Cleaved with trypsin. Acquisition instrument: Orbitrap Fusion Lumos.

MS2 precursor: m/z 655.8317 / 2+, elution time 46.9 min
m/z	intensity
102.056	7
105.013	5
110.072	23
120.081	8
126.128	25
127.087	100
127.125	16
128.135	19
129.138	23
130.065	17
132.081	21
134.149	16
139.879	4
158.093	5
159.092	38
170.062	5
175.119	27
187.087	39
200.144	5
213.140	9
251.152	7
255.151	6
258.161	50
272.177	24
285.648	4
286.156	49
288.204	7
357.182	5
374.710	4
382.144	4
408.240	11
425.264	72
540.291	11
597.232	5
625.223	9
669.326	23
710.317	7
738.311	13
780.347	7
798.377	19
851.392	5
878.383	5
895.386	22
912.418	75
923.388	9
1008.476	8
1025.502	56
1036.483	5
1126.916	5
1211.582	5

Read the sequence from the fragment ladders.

The precursor at m/z 655.8317 with charge 2+ has a neutral mass of 1309.649 Da.

The y series goes from the C-terminus, and its starting value is water plus a proton (19.018):
y1 175.119: +156.101 = R
y2 288.204: +113.085 = L/I
y3 425.264: +137.060 = H
y4 540.291: +115.027 = D
y5 669.326: +129.035 = E
y6 798.377: +129.051 = E
y7 912.418: +114.041 = N
y8 1025.502: +113.084 = L/I
y9 1211.582: +186.080 = W
Gap between the last y ion and the whole peptide (MH+): 99.07 = V

We match the spectrum to VWINEEDHLR, calculated mass 1309.641 Da. These steps cannot tell L from I.

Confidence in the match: almost certain, 99%
Interpreted peaks: 175.119 is y1 | 288.204 is y2 | 425.264 is y3 | 540.291 is y4 | 669.326 is y5 | 798.377 is y6 | 912.418 is y7 | 1025.502 is y8 | 1211.582 is y9 | 286.156 is b2 | 158.093 is y1-17 | 408.240 is y3-17 | 895.386 is y7-17 | 1008.476 is y8-17 | 258.161 is a2 | 251.152 is internal-HL | 102.056 is immonium E | 110.072 is immonium H | 159.092 is immonium W